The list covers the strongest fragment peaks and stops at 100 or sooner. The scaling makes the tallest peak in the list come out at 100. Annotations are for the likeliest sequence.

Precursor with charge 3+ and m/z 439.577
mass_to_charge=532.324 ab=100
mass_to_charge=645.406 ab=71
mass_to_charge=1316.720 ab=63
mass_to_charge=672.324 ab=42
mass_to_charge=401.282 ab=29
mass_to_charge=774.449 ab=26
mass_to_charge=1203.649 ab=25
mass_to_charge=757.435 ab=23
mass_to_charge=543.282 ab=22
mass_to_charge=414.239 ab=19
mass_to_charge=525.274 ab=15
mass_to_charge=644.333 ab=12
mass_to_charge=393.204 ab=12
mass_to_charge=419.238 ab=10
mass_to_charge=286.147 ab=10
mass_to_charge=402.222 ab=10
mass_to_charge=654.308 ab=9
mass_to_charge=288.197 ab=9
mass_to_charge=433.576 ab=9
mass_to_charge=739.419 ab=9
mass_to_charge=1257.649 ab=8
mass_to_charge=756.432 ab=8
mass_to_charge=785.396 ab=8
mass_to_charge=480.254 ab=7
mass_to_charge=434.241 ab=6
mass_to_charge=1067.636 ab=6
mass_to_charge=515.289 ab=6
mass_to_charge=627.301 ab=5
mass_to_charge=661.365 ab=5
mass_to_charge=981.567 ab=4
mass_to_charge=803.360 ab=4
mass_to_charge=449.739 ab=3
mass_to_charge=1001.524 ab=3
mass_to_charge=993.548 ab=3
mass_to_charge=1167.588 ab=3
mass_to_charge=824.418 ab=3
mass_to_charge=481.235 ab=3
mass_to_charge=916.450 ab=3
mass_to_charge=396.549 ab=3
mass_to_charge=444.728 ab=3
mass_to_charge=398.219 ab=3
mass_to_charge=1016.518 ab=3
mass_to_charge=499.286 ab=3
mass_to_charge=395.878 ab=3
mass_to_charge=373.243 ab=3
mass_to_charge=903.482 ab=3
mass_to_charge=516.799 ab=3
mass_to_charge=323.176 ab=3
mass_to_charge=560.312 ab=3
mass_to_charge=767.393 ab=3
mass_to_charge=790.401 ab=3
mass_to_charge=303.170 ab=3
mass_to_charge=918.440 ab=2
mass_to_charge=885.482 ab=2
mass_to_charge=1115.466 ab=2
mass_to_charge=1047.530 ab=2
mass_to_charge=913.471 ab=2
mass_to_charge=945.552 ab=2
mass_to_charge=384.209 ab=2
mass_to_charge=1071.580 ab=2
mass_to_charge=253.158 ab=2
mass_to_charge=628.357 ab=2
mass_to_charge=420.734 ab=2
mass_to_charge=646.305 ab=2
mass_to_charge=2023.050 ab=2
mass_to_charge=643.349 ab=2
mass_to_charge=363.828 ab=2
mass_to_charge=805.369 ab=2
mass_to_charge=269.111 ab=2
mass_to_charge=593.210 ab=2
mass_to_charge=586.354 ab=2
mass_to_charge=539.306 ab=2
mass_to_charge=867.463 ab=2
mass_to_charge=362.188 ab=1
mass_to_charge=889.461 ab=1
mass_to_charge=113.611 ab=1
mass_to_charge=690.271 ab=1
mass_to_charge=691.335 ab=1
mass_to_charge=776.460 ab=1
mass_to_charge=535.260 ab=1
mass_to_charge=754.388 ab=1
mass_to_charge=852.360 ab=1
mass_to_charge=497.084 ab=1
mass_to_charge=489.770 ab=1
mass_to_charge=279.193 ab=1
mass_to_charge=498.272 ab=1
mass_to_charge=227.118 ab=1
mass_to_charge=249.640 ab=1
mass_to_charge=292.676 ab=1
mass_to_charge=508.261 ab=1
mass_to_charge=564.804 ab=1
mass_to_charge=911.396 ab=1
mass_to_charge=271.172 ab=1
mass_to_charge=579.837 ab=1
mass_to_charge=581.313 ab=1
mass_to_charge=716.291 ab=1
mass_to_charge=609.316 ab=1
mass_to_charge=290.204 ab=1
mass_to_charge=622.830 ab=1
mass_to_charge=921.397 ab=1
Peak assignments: 288.20 [y2 +RL] | 401.28 [y3 +L] | 532.32 [y4 +M] | 645.41 [y5 +L] | 774.45 [y6 +E] | 903.48 [y7 +E] | 286.15 [b2 +RE] | 414.24 [b3 +K] | 543.28 [b4 +E] | 672.32 [b5 +E] | 785.40 [b6 +L] | 393.20 [b6^2] | 916.45 [b7 +M] | 271.17 [y2-17] | 515.29 [y4-17] | 756.43 [y6-18] | 757.44 [y6-17] | 885.48 [y7-18] | 525.27 [b4-18] | 654.31 [b5-18] | 767.39 [b6-18] | 384.21 [b6-18^2] | 1167.59 [b9-18] | 644.33 [a5] | 433.58 [precursor-18^3] | 1316.72 [precursor]
Ranked matches:
1. REKEELMLRL [very strong]
PTMs: none; Chemical formula: C56H101N17O17S; Matched intensity: 70%; Bonds covered: 7 of 9; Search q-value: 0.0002; Protein: Ezrin (EZR, P15311); Taxon: Homo sapiens

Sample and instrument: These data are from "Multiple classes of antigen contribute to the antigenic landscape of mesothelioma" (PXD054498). Origin (species): Homo sapiens. Sample details: material: pleural effusion cells; clinical group: epithelioid malignant pleural mesothelioma; extract: HLA class I peptides (W6/32 immunoprecipitation). Protease treatment was omitted before the peptides were measured. Run on Bruker Daltonics timsTOF series.